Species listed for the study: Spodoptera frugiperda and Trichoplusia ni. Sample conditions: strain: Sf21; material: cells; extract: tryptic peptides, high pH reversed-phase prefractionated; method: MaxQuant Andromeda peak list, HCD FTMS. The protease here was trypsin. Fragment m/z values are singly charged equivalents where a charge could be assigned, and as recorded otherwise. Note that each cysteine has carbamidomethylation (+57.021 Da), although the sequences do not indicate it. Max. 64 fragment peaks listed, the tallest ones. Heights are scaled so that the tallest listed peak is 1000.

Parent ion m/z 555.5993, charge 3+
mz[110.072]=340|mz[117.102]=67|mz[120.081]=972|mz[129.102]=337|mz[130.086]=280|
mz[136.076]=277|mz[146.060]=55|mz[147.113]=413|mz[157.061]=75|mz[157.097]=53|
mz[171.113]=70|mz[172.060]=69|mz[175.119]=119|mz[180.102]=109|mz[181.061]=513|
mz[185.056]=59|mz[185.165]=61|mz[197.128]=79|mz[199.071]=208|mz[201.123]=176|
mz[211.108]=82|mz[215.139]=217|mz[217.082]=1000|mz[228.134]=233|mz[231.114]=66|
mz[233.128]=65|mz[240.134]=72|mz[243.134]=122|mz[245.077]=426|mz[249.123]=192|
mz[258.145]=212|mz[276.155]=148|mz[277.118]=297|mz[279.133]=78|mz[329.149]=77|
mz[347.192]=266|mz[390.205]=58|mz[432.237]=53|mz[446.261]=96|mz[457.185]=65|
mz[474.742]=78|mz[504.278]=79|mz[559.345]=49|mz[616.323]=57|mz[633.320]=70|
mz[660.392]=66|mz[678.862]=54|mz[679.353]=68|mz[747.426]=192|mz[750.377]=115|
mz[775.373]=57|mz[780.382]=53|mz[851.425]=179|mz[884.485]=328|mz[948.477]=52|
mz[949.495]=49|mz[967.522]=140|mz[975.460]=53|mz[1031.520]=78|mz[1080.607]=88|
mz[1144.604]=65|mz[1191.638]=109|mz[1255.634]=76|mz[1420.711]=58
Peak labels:
147.113 → y(1) +K
276.155 → y(2) +E
347.192 → y(3) +A
446.261 → y(4) +V
559.345 → y(5) +L
660.392 → y(6) +T
747.426 → y(7) +S
884.485 → y(8) +H
1031.520 → y(9) +M(+15.99)
1144.604 → y(10) +L
1420.711 → y(12) +FE
245.077 → b(2) +DE
129.102 → y(1)-H2O
130.086 → y(1)-NH3
258.145 → y(2)-H2O
967.522 → y(9)-CH4SO
1080.607 → y(10)-CH4SO
1255.634 → y(11)-H2O
217.082 → a(2)
171.113 → internal-VA
197.128 → internal-TL-H2O
215.139 → internal-TL
243.134 → internal-EL
249.123 → internal-EF-CO
277.118 → internal-EF
390.205 → internal-FEL
110.072 → imm. H
120.081 → imm. F
Top candidate: DEFELM(+15.99)HSTLVAEK, confident
Modifications: oxidation on M6
Molecular formula: C72H113N17O26S
Monoisotopic mass: 1663.7763 Da
Precursor mass error: -0.2 ppm
Explained intensity: 64%
Bonds covered: 11 of 13
Neutral mass: 1663.776 Da